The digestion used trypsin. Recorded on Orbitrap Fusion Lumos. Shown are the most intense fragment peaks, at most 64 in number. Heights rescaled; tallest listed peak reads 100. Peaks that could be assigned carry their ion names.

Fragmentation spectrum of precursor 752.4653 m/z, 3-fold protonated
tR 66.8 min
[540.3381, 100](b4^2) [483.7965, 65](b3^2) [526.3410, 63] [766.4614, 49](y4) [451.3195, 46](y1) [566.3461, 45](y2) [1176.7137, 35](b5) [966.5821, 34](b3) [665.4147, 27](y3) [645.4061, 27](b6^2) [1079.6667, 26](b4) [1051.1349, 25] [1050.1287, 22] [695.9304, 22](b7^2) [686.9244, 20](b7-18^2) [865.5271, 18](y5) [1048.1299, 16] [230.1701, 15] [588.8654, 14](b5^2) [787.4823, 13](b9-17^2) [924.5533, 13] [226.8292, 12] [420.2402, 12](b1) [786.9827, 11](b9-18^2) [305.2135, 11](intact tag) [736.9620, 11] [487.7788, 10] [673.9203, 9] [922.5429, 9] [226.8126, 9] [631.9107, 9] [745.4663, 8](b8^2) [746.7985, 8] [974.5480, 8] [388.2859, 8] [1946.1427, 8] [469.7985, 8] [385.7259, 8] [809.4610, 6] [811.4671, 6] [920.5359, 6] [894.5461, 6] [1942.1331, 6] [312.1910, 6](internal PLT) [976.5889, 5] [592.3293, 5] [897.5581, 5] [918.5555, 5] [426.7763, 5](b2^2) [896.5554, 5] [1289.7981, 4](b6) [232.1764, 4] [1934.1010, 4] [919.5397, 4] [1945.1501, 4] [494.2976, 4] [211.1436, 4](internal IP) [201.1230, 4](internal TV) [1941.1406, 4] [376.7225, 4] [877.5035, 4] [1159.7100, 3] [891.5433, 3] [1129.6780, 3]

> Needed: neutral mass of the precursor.
Result 2254.374 Da; calc: (m/z − 1.00728) × 3.

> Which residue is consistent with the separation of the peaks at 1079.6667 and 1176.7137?
The residue mass of proline (P) is 97.0528, which matches the gap of 97.0470.

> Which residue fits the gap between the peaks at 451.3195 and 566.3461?
Gap 115.0266: aspartate (D), residue mass 115.0269.

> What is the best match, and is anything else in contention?
  [+304.2071]-DK[+304.2071]NIPLTVTVDK[+304.2071] [0.99]

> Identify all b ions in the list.
b1, b2, b3, b4, b5, b6, b7 and b8.

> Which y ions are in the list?
y1, y2, y3, y4 and y5.

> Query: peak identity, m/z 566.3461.
m/z 566.3461 is assigned as y2, that is, the last 2 residues (DK), charge 1+.